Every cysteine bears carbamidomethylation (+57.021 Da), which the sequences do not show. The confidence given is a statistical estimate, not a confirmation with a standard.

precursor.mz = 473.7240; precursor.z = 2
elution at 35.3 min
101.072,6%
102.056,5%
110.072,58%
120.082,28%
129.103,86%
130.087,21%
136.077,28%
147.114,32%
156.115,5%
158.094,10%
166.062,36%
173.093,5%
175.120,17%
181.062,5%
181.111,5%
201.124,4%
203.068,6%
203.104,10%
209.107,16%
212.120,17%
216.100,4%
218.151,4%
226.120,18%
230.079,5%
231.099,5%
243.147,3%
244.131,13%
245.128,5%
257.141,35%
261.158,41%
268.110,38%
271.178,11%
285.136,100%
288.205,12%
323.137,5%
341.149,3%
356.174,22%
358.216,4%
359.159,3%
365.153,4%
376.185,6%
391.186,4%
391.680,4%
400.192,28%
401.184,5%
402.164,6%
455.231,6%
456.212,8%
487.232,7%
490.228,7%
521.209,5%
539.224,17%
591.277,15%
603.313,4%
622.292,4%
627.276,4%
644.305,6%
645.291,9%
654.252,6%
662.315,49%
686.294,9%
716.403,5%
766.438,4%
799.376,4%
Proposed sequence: FHATNDNK - near certain, 99%
PTMs: none; Elemental formula: C40H59N13O14; Monoisotopic mass: 945.4304 Da; Share of listed intensity explained: 63%; Bonds covered: 7 of 7; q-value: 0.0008; Measured neutral mass: 945.433 Da; Peptide ends: one end was not made by the enzyme; Residues whose order the peaks leave open: none
Peaks accounted for:
- b2, 285.136
- y1-H2O, 129.103
- immonium H, 110.072
- y6, 662.315
- y2, 261.158
- a2, 257.141
- y1, 147.114
- immonium F, 120.082
- y7^2, 400.192
- b3, 356.174
- y1-NH3, 130.087
- y5, 591.277
- y2-NH3, 244.131
- b6, 686.294
- y6-NH3, 645.291
- y4, 490.228
- internal-ATND, 402.164
- y6-H2O, 644.305
- y3, 376.185
- internal-ND, 230.079
- internal-AT, 173.093
- y7-NH3^2, 391.680
- y7, 799.376
- internal-TN, 216.100
- y7-H2O^2, 391.186
- y3-NH3, 359.159
- y2-H2O, 243.147

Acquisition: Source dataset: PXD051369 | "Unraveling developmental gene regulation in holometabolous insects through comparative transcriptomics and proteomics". The sample under study is from Bombyx mori. Conditions of this sample: material: whole animal; time: egg, freshly laid (white); stage: egg. Digest: trypsin. Note that the data were acquired on Orbitrap Exploris 480 with HCD fragmentation.